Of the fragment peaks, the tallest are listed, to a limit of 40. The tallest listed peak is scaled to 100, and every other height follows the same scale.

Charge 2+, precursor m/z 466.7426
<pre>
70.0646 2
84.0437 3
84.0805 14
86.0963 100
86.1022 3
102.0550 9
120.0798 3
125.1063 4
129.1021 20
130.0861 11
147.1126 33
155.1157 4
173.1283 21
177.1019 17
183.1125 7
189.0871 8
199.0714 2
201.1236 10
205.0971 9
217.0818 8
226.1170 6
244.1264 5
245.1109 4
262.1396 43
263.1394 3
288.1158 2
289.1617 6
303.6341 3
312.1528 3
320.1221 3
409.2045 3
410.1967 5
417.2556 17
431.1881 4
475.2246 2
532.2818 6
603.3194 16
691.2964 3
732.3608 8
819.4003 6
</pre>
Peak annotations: 84.0437: imm. E-H2O; 84.0805: imm. K-NH3; 86.0963: imm. L/I; 102.0550: imm. E; 129.1021: y1-H2O; 130.0861: y1-NH3; 147.1126: y1; 173.1283: a2; 183.1125: b2-H2O; 189.0871: int(SE-CO); 199.0714: int(SE-H2O); 201.1236: b2; 217.0818: int(SE); 288.1158: int(SEA); 312.1528: b3-H2O; 410.1967: y7++; 417.2556: y3; 532.2818: y4; 603.3194: y5; 732.3608: y6; 819.4003: y7
Peptide: LSEADNRK (confidence 99%)
Modifications: none; Share of listed intensity explained: 71%; Measured neutral mass: 931.471 Da; Order not shown by the fragments: N6-R7

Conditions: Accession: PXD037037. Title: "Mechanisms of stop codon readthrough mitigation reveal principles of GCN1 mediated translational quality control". The study covers Caenorhabditis elegans and Homo sapiens. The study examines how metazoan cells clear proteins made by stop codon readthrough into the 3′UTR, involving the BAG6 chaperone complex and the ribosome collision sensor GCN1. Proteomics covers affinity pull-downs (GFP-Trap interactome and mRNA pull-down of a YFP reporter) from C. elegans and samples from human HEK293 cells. enzyme=trypsin. Instrument and fragmentation method: Q Exactive HF, HCD.